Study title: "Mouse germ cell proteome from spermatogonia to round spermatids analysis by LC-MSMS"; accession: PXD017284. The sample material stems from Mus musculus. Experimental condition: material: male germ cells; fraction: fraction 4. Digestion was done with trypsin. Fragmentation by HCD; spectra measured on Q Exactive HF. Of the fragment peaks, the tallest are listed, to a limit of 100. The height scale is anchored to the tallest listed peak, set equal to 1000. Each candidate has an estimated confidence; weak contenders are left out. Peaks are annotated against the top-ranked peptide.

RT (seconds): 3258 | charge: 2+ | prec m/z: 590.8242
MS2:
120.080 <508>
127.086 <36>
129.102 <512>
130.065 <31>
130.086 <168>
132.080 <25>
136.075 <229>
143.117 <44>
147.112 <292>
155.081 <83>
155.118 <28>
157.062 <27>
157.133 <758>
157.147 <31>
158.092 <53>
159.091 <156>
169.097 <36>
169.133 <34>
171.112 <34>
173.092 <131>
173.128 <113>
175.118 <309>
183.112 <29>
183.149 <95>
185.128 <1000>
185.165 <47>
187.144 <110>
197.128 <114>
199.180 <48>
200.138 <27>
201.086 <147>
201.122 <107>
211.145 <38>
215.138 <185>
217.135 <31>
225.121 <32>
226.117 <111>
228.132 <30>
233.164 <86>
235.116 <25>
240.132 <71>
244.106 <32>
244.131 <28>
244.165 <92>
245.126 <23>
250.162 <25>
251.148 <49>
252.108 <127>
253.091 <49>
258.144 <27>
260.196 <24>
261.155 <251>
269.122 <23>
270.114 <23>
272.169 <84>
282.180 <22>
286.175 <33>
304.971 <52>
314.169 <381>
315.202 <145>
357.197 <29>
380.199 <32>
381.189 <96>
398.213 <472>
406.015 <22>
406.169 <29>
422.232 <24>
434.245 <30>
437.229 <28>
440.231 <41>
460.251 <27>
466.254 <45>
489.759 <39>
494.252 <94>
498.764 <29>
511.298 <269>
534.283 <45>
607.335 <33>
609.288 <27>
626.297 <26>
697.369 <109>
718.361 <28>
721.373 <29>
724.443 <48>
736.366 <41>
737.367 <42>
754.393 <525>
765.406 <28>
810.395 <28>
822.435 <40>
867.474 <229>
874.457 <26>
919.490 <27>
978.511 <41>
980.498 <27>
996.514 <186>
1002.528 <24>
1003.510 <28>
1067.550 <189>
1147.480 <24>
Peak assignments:
mz,ion
129.102,y1-18
130.086,y1-17
143.117,internal LG-28
147.112,y1
157.133,a2
159.091,imm. W
171.112,internal LG
173.092,internal AE-28
185.128,b2
201.086,internal AE
244.106,internal GW
244.131,y2-17
251.148,internal LH
252.108,internal HN
261.155,y2
286.175,a3
314.169,b3
380.199,y3-18
381.189,y3-17
398.213,y3
434.245,y7^2
437.229,internal WLH
489.759,y8-18^2
494.252,internal GWLH
498.764,y8^2
511.298,y4
534.283,y9^2
697.369,y5
737.367,y6-17
754.393,y6
867.474,y7
978.511,y8-18
996.514,y8
1067.550,y9
Rank 1: LAELGWLHNK, probability 0.99
Elemental formula: C55H85N15O14; Precursor error: -5.2 ppm; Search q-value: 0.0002; Protein match: Gamma-tubulin complex component 3 (Tubgcp3, P58854); Location: 292-301; Organism: Mus musculus; Precursor neutral mass: 1179.634 Da; Order not shown by the fragments: none